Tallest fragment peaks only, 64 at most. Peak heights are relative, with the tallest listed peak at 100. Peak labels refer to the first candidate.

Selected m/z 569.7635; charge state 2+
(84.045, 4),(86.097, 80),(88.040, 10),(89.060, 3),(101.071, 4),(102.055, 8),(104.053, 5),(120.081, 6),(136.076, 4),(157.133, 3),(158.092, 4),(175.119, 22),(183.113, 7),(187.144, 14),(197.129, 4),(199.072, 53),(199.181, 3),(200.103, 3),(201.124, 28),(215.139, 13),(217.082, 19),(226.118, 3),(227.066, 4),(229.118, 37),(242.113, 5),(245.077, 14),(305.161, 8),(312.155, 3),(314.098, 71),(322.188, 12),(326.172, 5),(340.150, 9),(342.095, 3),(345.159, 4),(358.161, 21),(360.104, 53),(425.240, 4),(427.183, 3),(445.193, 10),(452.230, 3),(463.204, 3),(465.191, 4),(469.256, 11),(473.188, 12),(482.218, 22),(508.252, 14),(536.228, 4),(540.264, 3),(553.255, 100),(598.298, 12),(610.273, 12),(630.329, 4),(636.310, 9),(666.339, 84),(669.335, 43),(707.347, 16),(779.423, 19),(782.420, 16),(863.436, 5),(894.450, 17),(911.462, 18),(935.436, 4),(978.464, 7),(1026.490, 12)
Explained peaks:
86.097 → imm. L/I
88.040 → imm. D
120.081 → imm. F
158.092 → y1-17
175.119 → y1
201.124 → int(DL-28)
217.082 → a2
227.066 → b2-18
229.118 → int(DL)
245.077 → b2
305.161 → y2-17
322.188 → y2
342.095 → b3-18
345.159 → int(LAC(cam))
360.104 → b3
445.193 → a4
465.191 → y3-17
473.188 → b4
482.218 → y3
536.228 → y4-17
553.255 → y4
666.339 → y5
779.423 → y6
894.450 → y7
978.464 → y8-17
Match: (fo)-DTDLLAC(cam)FR
Est. probability: 70%
Lower-ranked matches: DT(fo)DLLAC(cam)FR [20%]
Localization is not certain.
Source protein: Ribulose bisphosphate carboxylase large chain (cbbL, P54205); Location: 28-36

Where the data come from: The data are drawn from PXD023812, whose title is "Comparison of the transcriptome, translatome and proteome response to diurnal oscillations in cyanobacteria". Derived from Synechocystis sp. PCC 6803 substr. GT-I. Experimental condition: strain: PCC 6803 substrain GT-I; material: cells; medium: BG-11; setting: turbidostat photobioreactor, artificial day-night light regime, 7% CO2. The digest was prepared with trypsin. For these measurements the instrument was Q Exactive HF and fragmentation was done by HCD.